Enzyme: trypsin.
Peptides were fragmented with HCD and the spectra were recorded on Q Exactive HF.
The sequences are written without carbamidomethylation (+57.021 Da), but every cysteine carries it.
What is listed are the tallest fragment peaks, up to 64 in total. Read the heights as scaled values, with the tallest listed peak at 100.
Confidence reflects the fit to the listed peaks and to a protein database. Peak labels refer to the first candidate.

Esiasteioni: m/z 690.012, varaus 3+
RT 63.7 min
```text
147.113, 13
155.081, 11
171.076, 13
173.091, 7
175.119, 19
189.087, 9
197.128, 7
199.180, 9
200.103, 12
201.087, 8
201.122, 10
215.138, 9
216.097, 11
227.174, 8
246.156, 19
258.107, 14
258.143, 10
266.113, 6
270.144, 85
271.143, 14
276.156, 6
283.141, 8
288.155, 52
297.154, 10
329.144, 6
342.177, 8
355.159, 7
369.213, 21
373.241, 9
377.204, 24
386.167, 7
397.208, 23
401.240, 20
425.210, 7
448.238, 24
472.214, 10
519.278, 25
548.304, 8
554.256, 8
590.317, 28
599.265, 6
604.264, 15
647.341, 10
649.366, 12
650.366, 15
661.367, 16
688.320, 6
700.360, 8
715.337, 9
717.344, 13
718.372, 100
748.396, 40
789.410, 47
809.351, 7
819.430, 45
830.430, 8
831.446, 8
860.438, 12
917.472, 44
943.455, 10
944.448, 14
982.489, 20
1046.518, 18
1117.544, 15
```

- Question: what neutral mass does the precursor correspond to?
  The calculation (m/z − 1.00728) × 3 returns 2067.014 Da.

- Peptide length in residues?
  It contains 22 residues.

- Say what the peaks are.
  [(147.113, "y1"), (276.156, "y2"), (377.204, "y3"), (448.238, "y4"), (519.278, "y5"), (590.317, "y6"), (718.372, "y8"), (789.410, "y9"), (860.438, "y10"), (917.472, "y11"), (1046.518, "y12"), (1117.544, "y13"), (717.344, "y16 2+"), (288.155, "b3"), (401.240, "b4"), (548.304, "b5"), (258.143, "y2-H2O"), (700.360, "y8-H2O"), (982.489, "y21-NH3 2+"), (270.144, "b3-H2O"), (155.081, "internal-AT-H2O"), (171.076, "internal-ST-H2O"), (173.091, "internal-AT"), (189.087, "internal-ST"), (199.180, "internal-LI-CO"), (200.103, "internal-QA"), (201.087, "internal-AE"), (201.122, "internal-SL"), (216.097, "internal-SQ"), (227.174, "internal-LI"), (258.107, "internal-AEG"), (329.144, "internal-QAE"), (386.167, "internal-QAEG")]

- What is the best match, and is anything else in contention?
  SSLIFSTSQAEGAAGAAAATEK - 99%

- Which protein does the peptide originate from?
  Protein FAM83H (FAM83H, Q6ZRV2), residues 684 to 705.